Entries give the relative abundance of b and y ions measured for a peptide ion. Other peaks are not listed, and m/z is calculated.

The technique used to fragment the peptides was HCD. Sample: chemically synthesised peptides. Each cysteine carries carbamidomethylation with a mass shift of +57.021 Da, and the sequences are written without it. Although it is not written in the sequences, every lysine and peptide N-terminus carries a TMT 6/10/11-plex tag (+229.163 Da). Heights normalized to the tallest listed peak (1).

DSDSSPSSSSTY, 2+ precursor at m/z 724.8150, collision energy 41
182.081 <0.18> = y1
283.129 <0.10> = y2
345.197 <0.11> = b1
432.229 <0.07> = b2
547.256 <0.60> = b3
634.288 <0.42> = b4
721.320 <1.00> = b5
818.373 <0.03> = b6
905.405 <0.13> = b7
992.437 <0.05> = b8
1079.469 <0.02> = b9

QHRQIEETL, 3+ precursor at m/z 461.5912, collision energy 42
132.102 <0.65> = y1
233.150 <0.21> = y2
326.198 <0.67> = b3(2+)
358.229 <0.20> = b1
390.227 <0.72> = b4(2+)
446.769 <0.34> = b5(2+)
495.288 <0.14> = b2
511.291 <1.00> = b6(2+)
575.812 <0.28> = b7(2+)
604.319 <0.07> = y5
651.389 <0.05> = b3

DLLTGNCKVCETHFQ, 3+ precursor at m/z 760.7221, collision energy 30
147.076 <0.14> = y1
294.145 <0.38> = y2
345.197 <0.19> = b1
431.204 <0.29> = y3
458.281 <0.10> = b2
532.251 <0.19> = y4
571.365 <0.14> = b3
639.329 <0.10> = y8(2+)
672.413 <0.10> = b4
680.887 <0.33> = b8(2+)
729.434 <0.05> = b5
730.421 <0.48> = b9(2+)
810.436 <0.19> = b10(2+)
821.325 <0.05> = y6
843.477 <0.05> = b6
874.957 <0.71> = b11(2+)
925.481 <1.00> = b12(2+)
994.011 <0.33> = b13(2+)

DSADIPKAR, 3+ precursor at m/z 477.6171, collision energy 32
175.119 <0.08> = y1
345.197 <0.03> = b1
350.737 <0.06> = y4(2+)
407.279 <1.00> = y5(2+)
432.229 <0.02> = b2
503.266 <0.04> = b3
543.827 <0.09> = y8(2+)
593.348 <0.07> = b7(2+)
618.293 <0.76> = b4
628.866 <0.09> = b8(2+)
700.467 <0.04> = y4
731.377 <0.06> = b5